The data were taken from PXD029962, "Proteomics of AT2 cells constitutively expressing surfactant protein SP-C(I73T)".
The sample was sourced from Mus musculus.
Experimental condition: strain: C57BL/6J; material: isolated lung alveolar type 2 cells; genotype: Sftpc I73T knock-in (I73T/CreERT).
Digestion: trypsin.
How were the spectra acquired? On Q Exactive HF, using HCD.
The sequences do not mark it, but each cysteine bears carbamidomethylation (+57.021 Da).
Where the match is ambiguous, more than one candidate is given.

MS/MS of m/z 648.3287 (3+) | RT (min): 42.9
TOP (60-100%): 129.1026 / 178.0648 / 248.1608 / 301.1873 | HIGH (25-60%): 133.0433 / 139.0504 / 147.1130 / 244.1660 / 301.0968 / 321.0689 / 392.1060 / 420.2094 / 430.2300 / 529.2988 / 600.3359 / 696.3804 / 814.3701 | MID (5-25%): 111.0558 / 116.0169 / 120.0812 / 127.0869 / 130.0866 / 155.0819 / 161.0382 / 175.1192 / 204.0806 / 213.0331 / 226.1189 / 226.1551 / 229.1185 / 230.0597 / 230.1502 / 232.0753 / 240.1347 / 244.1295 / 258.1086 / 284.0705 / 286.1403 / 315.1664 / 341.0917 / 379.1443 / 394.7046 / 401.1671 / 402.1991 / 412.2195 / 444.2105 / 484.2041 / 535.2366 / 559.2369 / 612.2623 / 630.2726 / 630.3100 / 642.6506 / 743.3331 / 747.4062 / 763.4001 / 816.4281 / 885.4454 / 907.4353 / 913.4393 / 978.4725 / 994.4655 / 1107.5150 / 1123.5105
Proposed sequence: RQEEEAAVLEAGEEARR 0.90
Calculated monoisotopic mass: 1941.9504 Da | Precursor error: +7.1 ppm | From protein: Myosin-14 (Myh14, Q6URW6) | Protein positions: 1400-1416 | Precursor neutral mass: 1941.964 Da | Order not fixed by the main ion series: R1-A6, L9-E10, A11-R16
Identified fragments: y1+ at 175.1192 | y7++ at 394.7046 | p-NH3+++ at 642.6506 | b6+ at 743.3331 | b7+ at 814.3701 | a8+ at 885.4454 | b8+ at 913.4393